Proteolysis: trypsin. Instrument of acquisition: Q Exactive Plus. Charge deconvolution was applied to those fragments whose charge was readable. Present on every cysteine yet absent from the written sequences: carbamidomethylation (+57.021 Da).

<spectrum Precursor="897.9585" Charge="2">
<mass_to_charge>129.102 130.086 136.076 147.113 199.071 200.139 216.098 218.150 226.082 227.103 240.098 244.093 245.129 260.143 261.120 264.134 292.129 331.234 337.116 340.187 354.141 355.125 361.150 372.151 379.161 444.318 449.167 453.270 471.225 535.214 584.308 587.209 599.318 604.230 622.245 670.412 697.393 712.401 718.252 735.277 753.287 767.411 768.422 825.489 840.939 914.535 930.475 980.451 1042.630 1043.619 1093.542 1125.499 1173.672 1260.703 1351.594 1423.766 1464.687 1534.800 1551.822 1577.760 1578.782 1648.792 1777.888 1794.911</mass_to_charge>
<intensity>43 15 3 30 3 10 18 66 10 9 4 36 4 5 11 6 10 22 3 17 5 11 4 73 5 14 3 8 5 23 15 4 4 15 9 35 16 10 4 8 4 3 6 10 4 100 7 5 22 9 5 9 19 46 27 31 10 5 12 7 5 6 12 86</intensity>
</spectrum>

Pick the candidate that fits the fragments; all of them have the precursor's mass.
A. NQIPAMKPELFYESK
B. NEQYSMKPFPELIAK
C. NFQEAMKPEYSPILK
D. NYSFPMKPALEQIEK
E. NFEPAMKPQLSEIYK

B, peptide NEQYSMKPFPELIAK. Series b and y, matched ions: 3 for A, 22 for B, 4 for C, 3 for D and 4 for E.

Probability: 0.99
Peaks accounted for: 129.102 (y1-H2O), 130.086 (y1-NH3), 136.076 (imm Y), 147.113 (y1), 200.139 (y2-H2O), 216.098 (a2), 218.150 (y2), 226.082 (b2-H2O), 227.103 (internal PE), 244.093 (b2), 245.129 (internal PF), 260.143 (internal MK), 264.134 (internal QY-CO), 292.129 (internal QY), 331.234 (y3), 340.187 (internal PEL), 354.141 (b3-H2O), 355.125 (b3-NH3), 361.150 (internal QYS-H2O), 372.151 (b3), 379.161 (internal QYS), 444.318 (y4), 453.270 (internal PELI), 471.225 (internal PFPE), 535.214 (b4), 584.308 (internal PFPEL), 604.230 (b5-H2O), 622.245 (b5), 670.412 (y6), 697.393 (internal PFPELI), 735.277 (b6-H2O), 753.287 (b6), 767.411 (y13-H2O^2), 840.939 (y14^2), 914.535 (y8), 1042.630 (y9), 1125.499 (b9), 1173.672 (y10), 1260.703 (y11), 1351.594 (b11), 1423.766 (y12), 1464.687 (b12), 1534.800 (y13-NH3), 1551.822 (y13), 1577.760 (b13), 1648.792 (b14), 1794.911 (p)